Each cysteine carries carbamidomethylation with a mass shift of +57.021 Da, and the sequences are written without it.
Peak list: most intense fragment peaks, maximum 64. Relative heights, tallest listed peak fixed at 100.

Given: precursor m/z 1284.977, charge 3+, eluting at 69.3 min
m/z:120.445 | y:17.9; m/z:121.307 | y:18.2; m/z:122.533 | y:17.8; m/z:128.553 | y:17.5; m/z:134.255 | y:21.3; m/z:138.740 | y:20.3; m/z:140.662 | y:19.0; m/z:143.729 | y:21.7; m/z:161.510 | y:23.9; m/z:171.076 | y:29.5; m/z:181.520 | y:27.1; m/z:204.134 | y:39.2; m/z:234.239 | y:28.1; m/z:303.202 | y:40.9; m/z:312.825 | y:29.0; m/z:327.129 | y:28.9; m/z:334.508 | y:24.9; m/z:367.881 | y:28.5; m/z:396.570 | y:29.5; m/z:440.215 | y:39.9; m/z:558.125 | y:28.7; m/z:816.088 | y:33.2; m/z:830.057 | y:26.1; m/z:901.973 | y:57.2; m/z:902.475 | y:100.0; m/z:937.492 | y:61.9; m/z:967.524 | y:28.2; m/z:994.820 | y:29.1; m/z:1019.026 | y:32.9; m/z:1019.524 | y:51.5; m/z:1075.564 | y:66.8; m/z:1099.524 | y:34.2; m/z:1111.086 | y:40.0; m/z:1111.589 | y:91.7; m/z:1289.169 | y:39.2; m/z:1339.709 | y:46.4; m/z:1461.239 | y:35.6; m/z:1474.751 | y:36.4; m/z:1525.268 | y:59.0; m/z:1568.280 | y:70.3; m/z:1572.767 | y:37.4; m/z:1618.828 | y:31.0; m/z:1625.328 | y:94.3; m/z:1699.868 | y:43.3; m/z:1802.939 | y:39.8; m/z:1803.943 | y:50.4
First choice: IENTFLSEDQVDQLALYAPQATVNRIDNYEVVGK 0.90
Modified residues: none; Molecular formula: C170H266N44O58; Bonds covered: 9 of 33; Order not shown by the fragments: I1-L6, S7-V11, D12-L14, P19-V31, G33-K34
Annotation:
| m/z | ion |
|---|---|
| 204.134 | y2 |
| 303.202 | y3 |
| 440.215 | b4-H2O |
| 901.973 | y16^2 |
| 902.475 | y16^2 13C |
| 937.492 | y17^2 |
| 1019.026 | y18^2 |
| 1019.524 | y18^2 13C |
| 1075.564 | y19^2 |
| 1111.086 | y20^2 |
| 1111.589 | y20^2 13C |
| 1289.169 | y23^2 |
| 1568.280 | y28^2 |
| 1802.939 | y16 |
| 1803.943 | y16 13C |

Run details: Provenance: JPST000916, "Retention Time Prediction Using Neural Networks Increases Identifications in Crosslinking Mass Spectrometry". The origin of the sample is Escherichia coli. Sample conditions: material: Fanconi anaemia monoubiquitin ligase complex; extract: SCX fractionation; fraction: SCX 25 to 28. Proteins were cut into peptides with trypsin. The peptides were measured on Q Exactive.